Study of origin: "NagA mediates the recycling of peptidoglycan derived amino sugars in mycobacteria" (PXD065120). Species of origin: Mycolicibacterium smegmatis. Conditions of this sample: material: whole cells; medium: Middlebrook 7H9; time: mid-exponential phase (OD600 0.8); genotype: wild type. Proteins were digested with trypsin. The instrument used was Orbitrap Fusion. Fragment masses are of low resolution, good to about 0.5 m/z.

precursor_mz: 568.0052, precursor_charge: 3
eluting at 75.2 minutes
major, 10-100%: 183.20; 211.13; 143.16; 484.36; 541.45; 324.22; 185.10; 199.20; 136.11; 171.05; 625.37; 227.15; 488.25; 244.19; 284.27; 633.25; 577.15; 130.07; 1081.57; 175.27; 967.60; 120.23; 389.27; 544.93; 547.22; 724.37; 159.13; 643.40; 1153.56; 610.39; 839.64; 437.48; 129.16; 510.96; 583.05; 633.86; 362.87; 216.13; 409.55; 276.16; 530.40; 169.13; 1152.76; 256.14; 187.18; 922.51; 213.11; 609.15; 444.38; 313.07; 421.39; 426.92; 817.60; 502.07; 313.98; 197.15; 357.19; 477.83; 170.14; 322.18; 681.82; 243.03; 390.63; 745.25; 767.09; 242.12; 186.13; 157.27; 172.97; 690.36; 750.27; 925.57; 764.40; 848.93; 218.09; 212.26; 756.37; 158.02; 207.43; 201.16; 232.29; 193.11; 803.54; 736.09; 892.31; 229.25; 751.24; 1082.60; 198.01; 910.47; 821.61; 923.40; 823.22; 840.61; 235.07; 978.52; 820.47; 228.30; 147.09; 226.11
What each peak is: y1 at 175.27; y2 at 276.16; y3 at 389.27; y4 at 488.25; y5 at 625.37; y6 at 724.37; y6 2+ at 362.87; y7 at 839.64; y8 at 910.47; y9 at 967.60; y9 2+ at 484.36; y10 at 1081.57; y10 2+ at 541.45; y11 2+ at 577.15; y12 2+ at 633.25; y13 2+ at 690.36; b2 at 211.13; b3 at 324.22; b10 at 978.52; b15 2+ at 764.40; b2-H2O at 193.11; a2 at 183.20; b11-H2O 2+ or y15 3+ at 530.40; y7 iso1 at 840.61; y10 iso1 at 1082.60
Match: LPLLLANGADVHVITR (firm, 99%)
Modifications: none
Monoisotopic mass: 1700.9937 Da
Matched intensity: 34%
Backbone bonds with an ion: 14 of 15
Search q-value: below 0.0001
From protein: Multifunctional enzyme siroheme synthase Cysg (cysG, I7G8X9)
Organism: Mycolicibacterium smegmatis
Residues the ladder does not order: L1-P2